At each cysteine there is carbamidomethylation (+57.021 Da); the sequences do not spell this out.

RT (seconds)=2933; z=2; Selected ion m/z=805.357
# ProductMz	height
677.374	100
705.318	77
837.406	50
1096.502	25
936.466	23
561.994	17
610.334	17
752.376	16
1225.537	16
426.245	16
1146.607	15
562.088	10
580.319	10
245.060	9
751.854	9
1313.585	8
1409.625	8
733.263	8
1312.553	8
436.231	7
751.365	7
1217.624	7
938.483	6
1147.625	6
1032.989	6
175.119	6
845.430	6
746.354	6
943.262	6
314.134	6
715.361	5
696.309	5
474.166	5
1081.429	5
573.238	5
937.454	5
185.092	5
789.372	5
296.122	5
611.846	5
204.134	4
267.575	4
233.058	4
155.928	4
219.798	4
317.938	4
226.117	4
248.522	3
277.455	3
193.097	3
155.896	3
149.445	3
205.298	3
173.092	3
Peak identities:
175.119 y1
426.245 y4
580.319 y6
677.374 y7
837.406 y8
936.466 y9
1096.502 y10
1225.537 y11
1409.625 y13
705.318 y13(2+)
696.309 y13-H2O(2+)
173.092 a2
185.092 int(PS)
296.122 int(PSE-H2O)
314.134 int(PSE)
474.166 int(PSEC)
733.263 int(PSECVC)
Plausible peptides:
1) EAPSECVCPPGPPGR (confidence 99%)
Modifications: only the fixed ones
Elemental formula: C66H104N20O23S2
Backbone bonds with an ion: 9 of 14
From protein: Collagen alpha-1(XXIII) chain (COL23A1, Q86Y22)
Position in protein: 111-125
Organism: Homo sapiens

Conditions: The sample originates from Homo sapiens. The proteins had been digested by trypsin. Fragmentation: HCD.